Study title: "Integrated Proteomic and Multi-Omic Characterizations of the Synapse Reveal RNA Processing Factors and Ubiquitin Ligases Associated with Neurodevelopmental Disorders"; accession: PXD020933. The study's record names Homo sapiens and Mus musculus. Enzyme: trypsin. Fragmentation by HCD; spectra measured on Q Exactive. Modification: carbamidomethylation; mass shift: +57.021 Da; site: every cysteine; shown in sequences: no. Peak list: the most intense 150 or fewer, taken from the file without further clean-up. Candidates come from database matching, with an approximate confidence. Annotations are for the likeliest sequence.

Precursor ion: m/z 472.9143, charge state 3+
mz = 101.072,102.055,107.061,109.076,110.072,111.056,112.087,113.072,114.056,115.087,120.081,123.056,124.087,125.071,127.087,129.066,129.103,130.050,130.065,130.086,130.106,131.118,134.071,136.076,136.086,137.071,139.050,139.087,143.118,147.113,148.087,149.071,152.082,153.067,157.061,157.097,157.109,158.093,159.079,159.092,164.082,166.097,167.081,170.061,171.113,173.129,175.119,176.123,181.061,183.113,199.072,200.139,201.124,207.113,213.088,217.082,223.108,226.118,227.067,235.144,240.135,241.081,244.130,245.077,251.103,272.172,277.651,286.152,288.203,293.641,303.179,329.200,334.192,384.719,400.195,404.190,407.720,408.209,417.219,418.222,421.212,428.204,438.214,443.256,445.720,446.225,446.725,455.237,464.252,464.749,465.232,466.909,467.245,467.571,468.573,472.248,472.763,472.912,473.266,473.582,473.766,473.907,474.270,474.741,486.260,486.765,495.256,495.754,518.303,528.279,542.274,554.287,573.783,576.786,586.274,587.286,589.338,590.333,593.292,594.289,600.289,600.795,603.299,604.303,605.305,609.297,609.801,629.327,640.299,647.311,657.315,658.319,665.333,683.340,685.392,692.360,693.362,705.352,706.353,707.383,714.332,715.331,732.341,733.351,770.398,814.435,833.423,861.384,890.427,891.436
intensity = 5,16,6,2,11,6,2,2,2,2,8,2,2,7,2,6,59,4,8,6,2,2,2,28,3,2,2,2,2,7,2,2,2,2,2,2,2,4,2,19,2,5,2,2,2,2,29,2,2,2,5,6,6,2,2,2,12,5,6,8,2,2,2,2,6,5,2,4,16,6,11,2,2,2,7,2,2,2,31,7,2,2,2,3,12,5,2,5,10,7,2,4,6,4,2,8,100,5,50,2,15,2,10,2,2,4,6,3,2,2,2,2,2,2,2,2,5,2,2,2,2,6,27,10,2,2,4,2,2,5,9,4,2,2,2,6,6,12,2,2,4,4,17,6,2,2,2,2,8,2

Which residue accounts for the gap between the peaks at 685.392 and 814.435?
That is a gap of 129.043, so it matches glutamate (E) (residue mass 129.043).

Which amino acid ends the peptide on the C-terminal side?
R, arginine.

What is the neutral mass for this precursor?
1415.721 Da = 3 × (m/z − 1.00728).

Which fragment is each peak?
175.119 (y(1) +R) | 303.179 (y(2) +Q) | 417.219 (y(3) +N) | 603.299 (y(4) +W) | 732.341 (y(5) +E) | 861.384 (y(6) +E) | 609.297 (y(9)^2+ +KDL) | 200.139 (b(2) +AK) | 443.256 (b(4) +KD) | 685.392 (b(6) +LE) | 814.435 (b(7) +E) | 407.720 (b(7)^2+) | 157.109 (y(1)-H2O) | 158.093 (y(1)-NH3) | 286.152 (y(2)-NH3) | 400.195 (y(3)-NH3) | 586.274 (y(4)-NH3) | 293.641 (y(4)-NH3^2+) | 714.332 (y(5)-H2O) | 600.289 (y(9)-H2O^2+) | 600.795 (y(9)-NH3^2+) | 183.113 (b(2)-NH3) | 334.192 (b(6)-H2O^2+) | 466.909 (precursor-H2O^3+) | 467.245 (precursor-NH3^3+) | 472.912 (precursor^3+) | 101.072 (imm(Q)) | 102.055 (imm(E)) | 112.087 (imm(R-NH3)) | 159.092 (imm(W)) | 176.123 (y(1) isotope) | 418.222 (y(3) isotope) | 604.303 (y(4) isotope) | 605.305 (y(4) 2nd isotope) | 733.351 (y(5) isotope)

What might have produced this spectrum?
AKKDLEEWNQR
P(correct): 98%

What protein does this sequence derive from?
Clathrin light chain B (CLTB, P09497, Homo sapiens), residues 132 to 142; it is shared, with other genes numbering 1.

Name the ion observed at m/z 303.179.
The ion y(2) accounts for m/z 303.179: the last 2 residues (QR), charge 1+.

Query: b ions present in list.
b2, b4, b6 and b7.

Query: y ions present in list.
y1, y2, y3, y4, y5, y6 and y9.